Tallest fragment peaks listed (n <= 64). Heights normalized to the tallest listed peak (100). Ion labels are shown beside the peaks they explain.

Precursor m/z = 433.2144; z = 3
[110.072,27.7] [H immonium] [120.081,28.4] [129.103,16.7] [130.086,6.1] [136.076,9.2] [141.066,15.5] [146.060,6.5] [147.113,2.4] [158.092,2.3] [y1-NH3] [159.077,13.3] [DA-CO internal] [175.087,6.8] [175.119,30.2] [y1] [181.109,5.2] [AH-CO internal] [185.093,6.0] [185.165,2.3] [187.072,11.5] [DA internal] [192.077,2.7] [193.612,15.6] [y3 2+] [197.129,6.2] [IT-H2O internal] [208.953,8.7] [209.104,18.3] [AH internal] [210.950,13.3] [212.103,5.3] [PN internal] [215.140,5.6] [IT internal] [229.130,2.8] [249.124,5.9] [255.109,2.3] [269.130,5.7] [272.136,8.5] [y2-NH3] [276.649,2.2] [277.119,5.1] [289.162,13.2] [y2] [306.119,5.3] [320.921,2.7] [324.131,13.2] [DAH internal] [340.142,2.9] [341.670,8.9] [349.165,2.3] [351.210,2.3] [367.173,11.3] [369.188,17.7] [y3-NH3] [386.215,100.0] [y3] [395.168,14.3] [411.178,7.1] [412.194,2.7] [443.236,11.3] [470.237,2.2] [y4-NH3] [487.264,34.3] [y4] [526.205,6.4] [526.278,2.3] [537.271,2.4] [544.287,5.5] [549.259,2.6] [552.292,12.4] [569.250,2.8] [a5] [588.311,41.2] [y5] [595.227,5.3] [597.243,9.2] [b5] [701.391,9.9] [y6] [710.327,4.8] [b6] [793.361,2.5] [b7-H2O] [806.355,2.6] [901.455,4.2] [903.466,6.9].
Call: SDAHWITTPNR - 0.99
PTMs: none | Chemical formula: C56H84N18O18 | Monoisotopic mass: 1296.6211 Da | Mass error: +0.2 ppm | Matched intensity: 60% | Protein match: Gamma-aminobutyric acid receptor subunit gamma-1 (GABRG1, Q8N1C3) | Residues: 156-166 | Taxon: Homo sapiens | Residues whose order the peaks leave open: S1-W5

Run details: Sample from Homo sapiens. Digestion protease: trypsin. Peptides were fragmented with HCD.